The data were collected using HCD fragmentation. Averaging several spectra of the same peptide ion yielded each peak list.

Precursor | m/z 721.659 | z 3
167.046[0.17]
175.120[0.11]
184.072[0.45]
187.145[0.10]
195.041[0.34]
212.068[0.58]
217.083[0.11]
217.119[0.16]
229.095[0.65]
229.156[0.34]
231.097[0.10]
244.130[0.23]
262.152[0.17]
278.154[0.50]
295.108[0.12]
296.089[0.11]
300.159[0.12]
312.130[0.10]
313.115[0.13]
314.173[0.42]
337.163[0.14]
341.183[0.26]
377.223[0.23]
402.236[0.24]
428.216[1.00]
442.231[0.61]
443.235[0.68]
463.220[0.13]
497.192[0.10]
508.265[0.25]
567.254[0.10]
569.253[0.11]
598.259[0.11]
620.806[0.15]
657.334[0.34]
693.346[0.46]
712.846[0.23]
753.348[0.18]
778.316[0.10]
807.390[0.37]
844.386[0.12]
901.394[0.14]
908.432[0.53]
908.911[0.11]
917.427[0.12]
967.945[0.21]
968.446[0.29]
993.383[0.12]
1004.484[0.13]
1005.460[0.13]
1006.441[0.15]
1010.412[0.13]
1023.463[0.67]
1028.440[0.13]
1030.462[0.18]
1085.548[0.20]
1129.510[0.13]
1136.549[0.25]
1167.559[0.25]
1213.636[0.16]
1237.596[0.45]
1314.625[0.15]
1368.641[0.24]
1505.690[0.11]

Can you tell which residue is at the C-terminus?
That is lysine (K).

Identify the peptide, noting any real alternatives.
NNTEAQHMTIDTNGQMVMK - very strong

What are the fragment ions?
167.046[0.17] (?)
175.120[0.11] (?)
184.072[0.45] (?)
187.145[0.10] (?)
195.041[0.34] (?)
212.068[0.58] (b2-NH3+)
217.083[0.11] (int DT)
217.119[0.16] (?)
229.095[0.65] (b2+)
229.156[0.34] (?)
231.097[0.10] (int TE)
244.130[0.23] (?)
262.152[0.17] (?)
278.154[0.50] (y2+)
295.108[0.12] (?)
296.089[0.11] (?)
300.159[0.12] (?)
312.130[0.10] (b3-H2O+)
313.115[0.13] (b3-NH3+)
314.173[0.42] (?)
337.163[0.14] (int AQH)
341.183[0.26] (?)
377.223[0.23] (y3+)
402.236[0.24] (?)
428.216[1.00] (?)
442.231[0.61] (?)
443.235[0.68] (?)
463.220[0.13] (?)
497.192[0.10] (?)
508.265[0.25] (y4+)
567.254[0.10] (?)
569.253[0.11] (?)
598.259[0.11] (?)
620.806[0.15] (?)
657.334[0.34] (?)
693.346[0.46] (y6+)
712.846[0.23] (?)
753.348[0.18] (y13++)
778.316[0.10] (b7-NH3+)
807.390[0.37] (y7+)
844.386[0.12] (y15-NH3++)
901.394[0.14] (?)
908.432[0.53] (y8+)
908.911[0.11] (y16-NH3++)
917.427[0.12] (y16++)
967.945[0.21] (y17++)
968.446[0.29] (y17++ iso1)
993.383[0.12] (?)
1004.484[0.13] (?)
1005.460[0.13] (y9-H2O+)
1006.441[0.15] (y9-NH3+)
1010.412[0.13] (b9-NH3+)
1023.463[0.67] (y9+)
1028.440[0.13] (?)
1030.462[0.18] (?)
1085.548[0.20] (?)
1129.510[0.13] (?)
1136.549[0.25] (y10+)
1167.559[0.25] (?)
1213.636[0.16] (?)
1237.596[0.45] (y11+)
1314.625[0.15] (?)
1368.641[0.24] (y12+)
1505.690[0.11] (y13+)

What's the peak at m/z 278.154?
The ion y2+ gives the peak at m/z 278.154; it corresponds to the last 2 residues (MK), charge 1+.

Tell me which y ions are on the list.
y2, y3, y4, y6, y7, y8, y9, y10, y11, y12, y13, y16 and y17.